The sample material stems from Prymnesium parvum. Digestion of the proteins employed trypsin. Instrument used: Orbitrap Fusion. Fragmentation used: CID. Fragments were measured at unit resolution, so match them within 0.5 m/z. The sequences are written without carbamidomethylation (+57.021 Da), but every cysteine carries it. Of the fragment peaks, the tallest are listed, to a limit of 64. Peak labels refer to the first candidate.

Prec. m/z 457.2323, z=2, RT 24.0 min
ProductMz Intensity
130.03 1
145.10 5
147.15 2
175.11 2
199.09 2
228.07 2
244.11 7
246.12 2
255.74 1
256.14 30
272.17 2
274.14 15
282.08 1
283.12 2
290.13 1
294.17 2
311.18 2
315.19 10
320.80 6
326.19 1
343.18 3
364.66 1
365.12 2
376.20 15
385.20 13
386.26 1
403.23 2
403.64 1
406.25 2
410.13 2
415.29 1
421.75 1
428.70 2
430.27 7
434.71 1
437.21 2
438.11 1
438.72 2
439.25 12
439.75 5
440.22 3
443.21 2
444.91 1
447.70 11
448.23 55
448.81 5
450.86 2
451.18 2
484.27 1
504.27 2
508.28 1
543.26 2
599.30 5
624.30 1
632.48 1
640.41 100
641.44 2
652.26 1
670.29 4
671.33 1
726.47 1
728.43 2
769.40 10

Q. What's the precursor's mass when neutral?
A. Applying (m/z − 1.00728) × 2 yields 912.450 Da.

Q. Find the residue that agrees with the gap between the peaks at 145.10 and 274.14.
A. The gap amounts to 129.04; the matching residue is glutamate (E) at residue mass 129.04.

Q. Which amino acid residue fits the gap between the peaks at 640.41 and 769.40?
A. The step is 128.99; glutamate (E) has residue mass 129.04 and matches it.

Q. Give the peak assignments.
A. 147.15 -> y1, 244.11 -> y2, 315.19 -> y3, 430.27 -> y4, 640.41 -> y6, 320.80 -> y6++, 769.40 -> y7, 385.20 -> y7++, 145.10 -> b2, 274.14 -> b3, 599.30 -> b6, 670.29 -> b7, 376.20 -> y7-H2O++, 256.14 -> b3-H2O, 343.18 -> a4, 448.23 -> precursor-H2O++, 641.44 -> y6 iso1, 671.33 -> b7 iso1

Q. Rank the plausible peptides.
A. GSEPIDAPK (confidence 99%)

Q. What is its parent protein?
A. Vesicle-fusing ATPase (AB1Y20_018305, A0AB34JP80), residues 108 to 116.

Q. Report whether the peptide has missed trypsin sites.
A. Count: 0.

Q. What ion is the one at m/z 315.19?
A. Identity of m/z 315.19: y3 - the last 3 residues (APK), charge 1+.